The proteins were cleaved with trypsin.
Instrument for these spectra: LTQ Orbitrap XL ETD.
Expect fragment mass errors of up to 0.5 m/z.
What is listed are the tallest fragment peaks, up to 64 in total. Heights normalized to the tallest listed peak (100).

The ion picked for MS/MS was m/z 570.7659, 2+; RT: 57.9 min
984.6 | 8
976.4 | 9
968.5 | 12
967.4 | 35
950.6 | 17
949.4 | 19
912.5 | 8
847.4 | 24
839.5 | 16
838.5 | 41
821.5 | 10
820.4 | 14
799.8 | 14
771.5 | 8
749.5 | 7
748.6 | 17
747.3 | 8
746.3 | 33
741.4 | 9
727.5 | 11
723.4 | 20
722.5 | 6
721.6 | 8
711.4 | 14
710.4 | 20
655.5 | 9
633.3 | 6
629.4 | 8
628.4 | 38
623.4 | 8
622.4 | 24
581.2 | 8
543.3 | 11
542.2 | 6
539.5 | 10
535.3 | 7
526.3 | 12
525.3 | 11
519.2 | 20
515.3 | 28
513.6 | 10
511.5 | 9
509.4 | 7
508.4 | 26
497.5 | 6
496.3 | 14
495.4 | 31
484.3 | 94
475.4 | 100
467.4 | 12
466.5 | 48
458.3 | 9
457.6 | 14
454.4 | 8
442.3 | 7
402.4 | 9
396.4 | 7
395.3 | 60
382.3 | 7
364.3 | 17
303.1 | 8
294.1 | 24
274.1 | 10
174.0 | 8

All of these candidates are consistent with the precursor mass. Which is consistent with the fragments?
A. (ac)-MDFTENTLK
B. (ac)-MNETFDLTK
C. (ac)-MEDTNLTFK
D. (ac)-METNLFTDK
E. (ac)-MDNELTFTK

C, that is, (ac)-MEDTNLTFK.

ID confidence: 99%
Annotation: y2 at 294.1, y3 at 395.3, y4 at 508.4, y5 at 622.4, y6 at 723.4, y7 at 838.5, y8 at 967.4, y8^2 at 484.3, b1 at 174.0, b2 at 303.1, b4 at 519.2, b5 at 633.3, b6 at 746.3, b7 at 847.4, y7-H2O at 820.4, y8-H2O^2 at 475.4, b8-H2O at 976.4, y3 M+1 at 396.4, y4 M+1 at 509.4, y5 M+1 at 623.4, b6 M+1 at 747.3, y7 M+1 at 839.5, y8 M+1 at 968.5